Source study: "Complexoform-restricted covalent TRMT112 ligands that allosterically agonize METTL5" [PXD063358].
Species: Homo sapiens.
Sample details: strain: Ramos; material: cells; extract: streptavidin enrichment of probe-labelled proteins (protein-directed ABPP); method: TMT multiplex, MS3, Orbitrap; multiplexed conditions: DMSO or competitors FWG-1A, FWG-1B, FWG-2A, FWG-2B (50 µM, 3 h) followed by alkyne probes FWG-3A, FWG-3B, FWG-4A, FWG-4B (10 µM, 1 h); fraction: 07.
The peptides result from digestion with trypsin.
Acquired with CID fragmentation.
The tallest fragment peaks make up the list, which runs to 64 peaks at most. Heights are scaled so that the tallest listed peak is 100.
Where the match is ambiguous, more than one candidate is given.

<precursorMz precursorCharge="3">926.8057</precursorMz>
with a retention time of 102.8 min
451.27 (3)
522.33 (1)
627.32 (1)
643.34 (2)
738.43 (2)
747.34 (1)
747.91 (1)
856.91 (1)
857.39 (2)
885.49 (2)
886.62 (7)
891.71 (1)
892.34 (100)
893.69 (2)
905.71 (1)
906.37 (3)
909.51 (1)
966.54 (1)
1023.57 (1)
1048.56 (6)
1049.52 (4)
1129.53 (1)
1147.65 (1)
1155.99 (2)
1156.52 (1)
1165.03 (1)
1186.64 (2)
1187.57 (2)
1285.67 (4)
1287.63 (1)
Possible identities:
#1 (+304.21)-IVDNGYGYVSN(+0.98)GSVYFDTAK(+304.21), 85%
#2 none of these, 15%
Modifications: a TMTpro tag on the N-terminus, deamidation on N11 and a TMTpro tag on K20
Elemental formula: C114[13C]14H190N24[15N]4O40
Calculated monoisotopic mass: 2777.4045 Da
Error: -3.3 ppm
Share of listed intensity explained: 13%
Bonds covered: 8 of 19
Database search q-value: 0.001
Protein match: Cysteine--tRNA ligase, cytoplasmic (CARS1, P49589)
Species: Homo sapiens
Order taken from the database: I1-Y6, S10-S13, D17-K20
Annotation: 738.43 -> y4+; 885.49 -> y5+; 966.54 -> b6+; 1023.57 -> b7+; 1048.56 -> y6+; 1147.65 -> y7+; 1186.64 -> b8+; 1285.67 -> b9+